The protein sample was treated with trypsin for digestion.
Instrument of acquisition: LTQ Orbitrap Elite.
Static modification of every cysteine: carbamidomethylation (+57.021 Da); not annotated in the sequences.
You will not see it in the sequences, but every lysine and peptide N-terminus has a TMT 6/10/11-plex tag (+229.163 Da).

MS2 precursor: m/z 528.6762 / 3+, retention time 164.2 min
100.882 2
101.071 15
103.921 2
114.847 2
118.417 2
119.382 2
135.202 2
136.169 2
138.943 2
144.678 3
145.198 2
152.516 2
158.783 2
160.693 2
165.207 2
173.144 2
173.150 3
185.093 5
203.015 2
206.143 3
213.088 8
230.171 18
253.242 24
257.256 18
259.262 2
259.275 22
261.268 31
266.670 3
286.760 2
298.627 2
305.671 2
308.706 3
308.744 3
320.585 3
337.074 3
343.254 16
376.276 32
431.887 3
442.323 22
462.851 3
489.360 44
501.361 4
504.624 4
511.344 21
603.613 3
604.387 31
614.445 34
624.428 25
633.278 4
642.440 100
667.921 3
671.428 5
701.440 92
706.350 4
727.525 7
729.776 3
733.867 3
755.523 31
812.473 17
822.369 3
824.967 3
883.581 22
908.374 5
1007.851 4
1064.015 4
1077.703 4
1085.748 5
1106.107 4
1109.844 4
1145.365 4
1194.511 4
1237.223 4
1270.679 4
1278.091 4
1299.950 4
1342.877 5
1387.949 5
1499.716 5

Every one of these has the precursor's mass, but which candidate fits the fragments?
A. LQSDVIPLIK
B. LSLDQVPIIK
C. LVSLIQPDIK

Choice C, LVSLIQPDIK.

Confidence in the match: very strong
Marked peaks:
y1 376.276
y2 489.360
y3 604.387
y4 701.440
b1 343.254
b2 442.323
b4 642.440
b5 755.523
b6 883.581
y5-NH3 812.473
b3-H2O 511.344
b4-H2O 624.428
a3 501.361
a4 614.445
a5 727.525
internal PD-CO 185.093
internal PD 213.088
immonium Q 101.071
tag ion 230.171